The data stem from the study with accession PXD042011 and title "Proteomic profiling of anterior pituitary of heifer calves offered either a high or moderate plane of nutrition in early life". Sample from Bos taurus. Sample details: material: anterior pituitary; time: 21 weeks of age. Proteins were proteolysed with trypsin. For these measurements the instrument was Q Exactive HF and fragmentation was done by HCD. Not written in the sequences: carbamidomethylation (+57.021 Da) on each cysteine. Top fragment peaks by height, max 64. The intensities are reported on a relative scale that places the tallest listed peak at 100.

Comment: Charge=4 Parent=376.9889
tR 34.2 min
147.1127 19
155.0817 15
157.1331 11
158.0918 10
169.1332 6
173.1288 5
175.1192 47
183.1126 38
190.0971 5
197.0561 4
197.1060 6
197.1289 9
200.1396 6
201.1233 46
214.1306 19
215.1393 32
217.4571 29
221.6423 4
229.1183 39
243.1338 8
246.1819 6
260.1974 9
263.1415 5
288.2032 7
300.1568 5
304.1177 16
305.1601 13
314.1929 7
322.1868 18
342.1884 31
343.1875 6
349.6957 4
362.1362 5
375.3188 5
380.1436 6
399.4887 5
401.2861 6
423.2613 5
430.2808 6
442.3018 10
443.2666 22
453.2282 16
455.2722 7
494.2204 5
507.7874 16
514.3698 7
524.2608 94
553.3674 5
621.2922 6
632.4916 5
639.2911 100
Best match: GRQLPGVNIKPVVK
Estimated confidence: 0.90
Modified residues: none
Calculated mass: 1503.9249 Da
Precursor error: +1.0 ppm
Bonds covered: 7 of 13
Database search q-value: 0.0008
From protein: Dysferlin (DYSF, A6QQP7)
Location: 231-244
Organism: Bos taurus
Peak assignments:
ion	m/z
b3	342.1884
b2	214.1306
y1	147.1127
y4	442.3018
b4	455.2722
a3	314.1929
y2	246.1819
b2-NH3	197.1060
y3 2+	173.1288
y5-NH3	553.3674